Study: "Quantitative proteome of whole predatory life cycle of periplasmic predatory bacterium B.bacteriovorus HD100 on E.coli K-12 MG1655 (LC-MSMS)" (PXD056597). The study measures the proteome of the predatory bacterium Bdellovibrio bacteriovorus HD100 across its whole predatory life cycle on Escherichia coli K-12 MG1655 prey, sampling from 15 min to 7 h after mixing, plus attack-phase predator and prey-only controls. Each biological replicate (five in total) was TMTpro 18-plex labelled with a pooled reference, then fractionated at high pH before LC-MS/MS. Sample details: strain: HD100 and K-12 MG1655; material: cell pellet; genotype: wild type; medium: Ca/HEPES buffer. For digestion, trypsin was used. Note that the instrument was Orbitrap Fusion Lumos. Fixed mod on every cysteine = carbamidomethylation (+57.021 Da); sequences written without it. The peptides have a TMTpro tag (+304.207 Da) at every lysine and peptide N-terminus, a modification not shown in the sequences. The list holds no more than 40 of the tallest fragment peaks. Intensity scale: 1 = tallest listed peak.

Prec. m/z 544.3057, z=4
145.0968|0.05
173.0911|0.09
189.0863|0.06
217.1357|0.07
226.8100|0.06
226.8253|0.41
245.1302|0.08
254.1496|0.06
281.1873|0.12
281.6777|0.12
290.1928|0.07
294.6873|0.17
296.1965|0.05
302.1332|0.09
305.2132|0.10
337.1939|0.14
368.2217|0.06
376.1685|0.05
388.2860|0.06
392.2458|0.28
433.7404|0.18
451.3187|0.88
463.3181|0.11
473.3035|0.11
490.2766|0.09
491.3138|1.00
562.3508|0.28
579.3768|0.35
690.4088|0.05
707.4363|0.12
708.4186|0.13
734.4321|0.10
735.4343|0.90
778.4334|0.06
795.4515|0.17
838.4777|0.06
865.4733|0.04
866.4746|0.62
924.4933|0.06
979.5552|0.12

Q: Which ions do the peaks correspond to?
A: b2 491.31 | b4 735.43 | y1 451.32 | b5 866.47 | y2 579.38 | b1 392.25 | y2-NH3 562.35 | y4 795.45 | y3 708.42 | b6 979.56 | a4 707.44 | y2-NH3(2+) 281.68 | a2 463.32 | b2-H2O 473.30 | tag ion 305.21 | int. TA 173.09 | int. TAE 302.13 | int. PF 245.13 | y2(2+) 290.19 | y5 924.49 | a5 838.48 | int. TA-CO 145.10 | int. PFM 376.17 | y3-H2O 690.41

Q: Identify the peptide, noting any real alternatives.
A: SVPFMLVTAESEQK - 99%

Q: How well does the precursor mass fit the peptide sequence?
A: The calculated m/z is 544.3060, so the error is -0.6 ppm.

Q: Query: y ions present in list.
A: y1, y2, y3, y4 and y5.